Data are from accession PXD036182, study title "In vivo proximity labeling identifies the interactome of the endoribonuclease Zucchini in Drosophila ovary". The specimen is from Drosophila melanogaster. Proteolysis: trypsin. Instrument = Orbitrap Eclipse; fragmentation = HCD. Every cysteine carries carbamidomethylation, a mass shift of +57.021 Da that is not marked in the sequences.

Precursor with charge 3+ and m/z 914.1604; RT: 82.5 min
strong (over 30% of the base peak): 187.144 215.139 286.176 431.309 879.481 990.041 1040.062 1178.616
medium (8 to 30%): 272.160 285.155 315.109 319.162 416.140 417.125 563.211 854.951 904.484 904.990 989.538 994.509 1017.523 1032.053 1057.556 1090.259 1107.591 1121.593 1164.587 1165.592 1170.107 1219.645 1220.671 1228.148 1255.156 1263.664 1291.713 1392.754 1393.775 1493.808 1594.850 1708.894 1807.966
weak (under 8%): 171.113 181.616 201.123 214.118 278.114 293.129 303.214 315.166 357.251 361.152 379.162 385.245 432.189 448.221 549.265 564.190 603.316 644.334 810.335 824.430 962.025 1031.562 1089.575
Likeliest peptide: TIAVNYTGLVNTTTAILDFWDKRK
P(correct): 0.99
Modifications: none
Theoretical neutral mass: 2739.4596 Da
Precursor mass error: -0.1 ppm
Bonds covered: 18 of 23
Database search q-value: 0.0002
Residues whose order the peaks leave open: T1-I2, G8-L9, F19-D21, R23-K24
Assigned peaks:
ion	m/z
internal AV	171.11
a_2+	187.14
internal VN	214.12
b_2+	215.14
internal TGL	272.16
internal NY	278.11
internal AVN	285.16
b_3+	286.18
y_2+	303.21
internal VNT	315.17
a_4+	357.25
internal NYT-H2O	361.15
internal NYT	379.16
b_4+	385.25
y_3+	431.31
internal AVNY	448.22
b_6-H2O+	644.33
y_14++	854.95
y_6+	879.48
y_15++	904.48
y_15++ iso1	904.99
y_17++	989.54
y_17++ iso1	990.04
y_7+	994.51
y_18++	1040.06
y_8-H2O+	1089.58
y_8+	1107.59
y_19++	1121.59
y_20-NH3++	1170.11
y_20++	1178.62
y_9+	1220.67
y_21++	1228.15
y_22-NH3++	1255.16
y_22++	1263.66
y_10+	1291.71
y_11+	1392.75
y_12+	1493.81
y_13+	1594.85
y_14+	1708.89
y_15+	1807.97